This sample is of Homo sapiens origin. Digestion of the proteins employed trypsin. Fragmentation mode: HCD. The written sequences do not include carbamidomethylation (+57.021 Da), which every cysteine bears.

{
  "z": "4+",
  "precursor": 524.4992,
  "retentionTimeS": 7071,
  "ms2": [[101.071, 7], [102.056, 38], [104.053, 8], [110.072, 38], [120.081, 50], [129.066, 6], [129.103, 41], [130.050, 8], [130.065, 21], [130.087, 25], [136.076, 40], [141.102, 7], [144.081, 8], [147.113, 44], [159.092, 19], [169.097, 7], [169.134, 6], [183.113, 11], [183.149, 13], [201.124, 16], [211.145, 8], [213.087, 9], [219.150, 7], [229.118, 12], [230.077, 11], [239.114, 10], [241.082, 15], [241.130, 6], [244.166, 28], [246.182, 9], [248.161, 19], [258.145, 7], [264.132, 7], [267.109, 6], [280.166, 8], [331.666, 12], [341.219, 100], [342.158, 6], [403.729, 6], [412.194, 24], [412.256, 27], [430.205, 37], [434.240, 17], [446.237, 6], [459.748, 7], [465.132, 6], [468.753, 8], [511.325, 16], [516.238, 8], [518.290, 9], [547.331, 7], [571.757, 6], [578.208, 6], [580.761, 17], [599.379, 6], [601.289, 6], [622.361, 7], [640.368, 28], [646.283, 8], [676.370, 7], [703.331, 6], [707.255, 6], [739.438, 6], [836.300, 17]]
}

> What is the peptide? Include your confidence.
ERSGPYGFHEMQELWTK (confidence 99%)

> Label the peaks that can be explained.
147.11 -> y1+, 248.16 -> y2+, 434.24 -> y3+, 547.33 -> y4+, 676.37 -> y5+, 601.29 -> y9++, 703.33 -> y11++, 430.21 -> b4+, 264.13 -> b5++, 516.24 -> b9++, 580.76 -> b10++, 646.28 -> b11++, 129.10 -> y1-H2O+, 130.09 -> y1-NH3+, 412.19 -> b4-H2O+, 571.76 -> b10-H2O++, 102.06 -> a1+, 239.11 -> int HE-CO, 267.11 -> int HE, 342.16 -> int GFH, 101.07 -> immonium Q, 104.05 -> immonium M, 110.07 -> immonium H, 120.08 -> immonium F, 136.08 -> immonium Y, 159.09 -> immonium W

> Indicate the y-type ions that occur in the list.
y1, y2, y3, y4, y5, y9 and y11.

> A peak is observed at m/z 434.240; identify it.
The ion at m/z 434.240 is y3+, corresponding to the last 3 residues (WTK), charge 1+.